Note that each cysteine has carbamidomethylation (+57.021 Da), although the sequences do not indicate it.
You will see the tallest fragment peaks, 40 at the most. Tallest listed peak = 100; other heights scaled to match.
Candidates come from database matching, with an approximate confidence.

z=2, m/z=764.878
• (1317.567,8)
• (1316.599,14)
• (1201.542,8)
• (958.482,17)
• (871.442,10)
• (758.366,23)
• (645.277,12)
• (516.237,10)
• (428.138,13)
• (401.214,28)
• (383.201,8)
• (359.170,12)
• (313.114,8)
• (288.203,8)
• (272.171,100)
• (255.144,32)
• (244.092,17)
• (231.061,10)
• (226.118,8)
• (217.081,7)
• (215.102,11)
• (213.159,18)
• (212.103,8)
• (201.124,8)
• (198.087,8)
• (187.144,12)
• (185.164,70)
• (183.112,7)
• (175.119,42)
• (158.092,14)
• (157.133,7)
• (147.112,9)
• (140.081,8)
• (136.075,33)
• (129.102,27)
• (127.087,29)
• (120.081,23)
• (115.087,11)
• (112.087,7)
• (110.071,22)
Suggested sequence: IVDDQSILEDEPR (almost certain)
PTMs: none
Calculated monoisotopic mass: 1527.7417 Da
Matched intensity: 63%
Cleavages seen: 9 of 12
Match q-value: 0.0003
Precursor neutral mass: 1527.741 Da
Order not shown by the fragments: I1-V2, D3-Q5
Fragment ions: 112.087 immonium R-NH3 | 158.092 y(1)-NH3 | 175.119 y(1) | 183.112 internal-SI-H2O | 185.164 a(2) | 201.124 internal-SI | 213.159 b(2) | 215.102 internal-VD | 231.061 internal-DD | 244.092 internal-DQ | 255.144 y(2)-NH3 | 272.171 y(2) | 383.201 y(3)-H2O | 401.214 y(3) | 516.237 y(4) | 645.277 y(5) | 758.366 y(6) | 871.442 y(7) | 958.482 y(8) | 1316.599 y(11)

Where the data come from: Digestion was done with trypsin. Fragmentation | HCD.